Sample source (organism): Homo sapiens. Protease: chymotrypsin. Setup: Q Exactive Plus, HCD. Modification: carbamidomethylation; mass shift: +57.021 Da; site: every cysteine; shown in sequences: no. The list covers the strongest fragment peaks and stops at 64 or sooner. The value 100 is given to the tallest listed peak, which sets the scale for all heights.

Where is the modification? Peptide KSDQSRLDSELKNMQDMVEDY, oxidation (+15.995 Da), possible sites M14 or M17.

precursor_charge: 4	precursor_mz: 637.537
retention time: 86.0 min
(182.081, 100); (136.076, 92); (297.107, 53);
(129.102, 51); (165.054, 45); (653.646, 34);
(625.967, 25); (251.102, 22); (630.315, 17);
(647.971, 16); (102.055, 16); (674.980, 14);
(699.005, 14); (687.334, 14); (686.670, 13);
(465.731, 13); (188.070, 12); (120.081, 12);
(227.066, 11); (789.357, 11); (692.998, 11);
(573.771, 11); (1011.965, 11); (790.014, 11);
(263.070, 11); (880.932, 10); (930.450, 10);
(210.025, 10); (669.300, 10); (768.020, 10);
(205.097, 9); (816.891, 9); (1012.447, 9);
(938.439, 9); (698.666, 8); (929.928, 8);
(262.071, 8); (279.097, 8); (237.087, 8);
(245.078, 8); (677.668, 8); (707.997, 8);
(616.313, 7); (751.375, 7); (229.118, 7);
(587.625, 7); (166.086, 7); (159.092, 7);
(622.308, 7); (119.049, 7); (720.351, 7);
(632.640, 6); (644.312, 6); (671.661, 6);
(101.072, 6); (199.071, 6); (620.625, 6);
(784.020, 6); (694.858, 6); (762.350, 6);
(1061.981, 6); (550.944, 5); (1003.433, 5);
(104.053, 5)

When tested against b16+++ at 625.967, b14++ at 816.891 and b15++ at 880.932, the placement at M17 holds and the placement at M14 does not. The modified site is M17, giving KSDQSRLDSELKNMQDM(+15.99)VEDY.

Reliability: secure, 98%
Annotated peaks: 182.081 is y1, 136.076 is immonium Y, 297.107 is y2, 625.967 is b16+++, 630.315 is b11++, 102.055 is immonium E, 674.980 is b17+++, 465.731 is b8++, 227.066 is internal ED-H2O, 789.357 is b20+++, 573.771 is b10++, 1011.965 is b17++, 263.070 is internal DM(+15.99), 880.932 is b15++, 930.450 is b8, 816.891 is b14++, 938.439 is b16++, 929.928 is b16-NH3++, 279.097 is y2-H2O, 245.078 is internal ED, 707.997 is b18+++, 751.375 is b13++, 229.118 is internal LD, 587.625 is b15+++, 166.086 is b3++, 101.072 is immonium Q, 1003.433 is b17-NH3++, 104.053 is immonium M